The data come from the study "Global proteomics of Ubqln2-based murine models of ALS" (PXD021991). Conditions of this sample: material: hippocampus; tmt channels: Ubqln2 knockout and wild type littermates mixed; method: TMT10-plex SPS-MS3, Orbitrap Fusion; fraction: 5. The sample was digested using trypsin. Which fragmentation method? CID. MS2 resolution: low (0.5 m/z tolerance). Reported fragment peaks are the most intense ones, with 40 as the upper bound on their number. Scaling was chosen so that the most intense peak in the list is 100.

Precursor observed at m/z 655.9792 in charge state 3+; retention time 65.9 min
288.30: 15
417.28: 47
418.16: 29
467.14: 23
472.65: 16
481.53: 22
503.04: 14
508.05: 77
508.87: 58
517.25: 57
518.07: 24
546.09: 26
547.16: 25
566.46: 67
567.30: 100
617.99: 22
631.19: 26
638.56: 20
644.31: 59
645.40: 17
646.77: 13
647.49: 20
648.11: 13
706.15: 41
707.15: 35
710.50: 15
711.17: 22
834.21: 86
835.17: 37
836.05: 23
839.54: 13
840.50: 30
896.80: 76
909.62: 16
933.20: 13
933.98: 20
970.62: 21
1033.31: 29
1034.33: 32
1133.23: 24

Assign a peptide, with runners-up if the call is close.
[TMT6plex]-C[Carbamidomethyl]LQEDSAVQC[Carbamidomethyl]EELR [99%]

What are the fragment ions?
{"y3": 417.28, "y5": 706.15, "y6": 834.21, "y7": 933.20, "y7(2+)": 467.14, "b3": 631.19, "b7": 1033.31, "b7(2+)": 517.25, "b8(2+)": 566.46, "b10(2+)": 711.17, "b13(2+)": 896.80, "b7-H2O(2+)": 508.05, "b2 or y8(2+)": 503.04, "y4 or y9(2+)": 546.09, "y6 M+1": 835.17}

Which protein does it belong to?
GRIP and coiled-coil domain-containing protein 2 (Gcc2, Q8CHG3, Mus musculus), residues 808 to 821.

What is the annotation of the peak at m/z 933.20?
m/z: 933.20 | Ion: y7 | Description: the last 7 residues (VQCEELR), charge 1+

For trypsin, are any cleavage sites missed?
There are none.

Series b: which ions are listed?
b3, b7, b8, b10 and b13.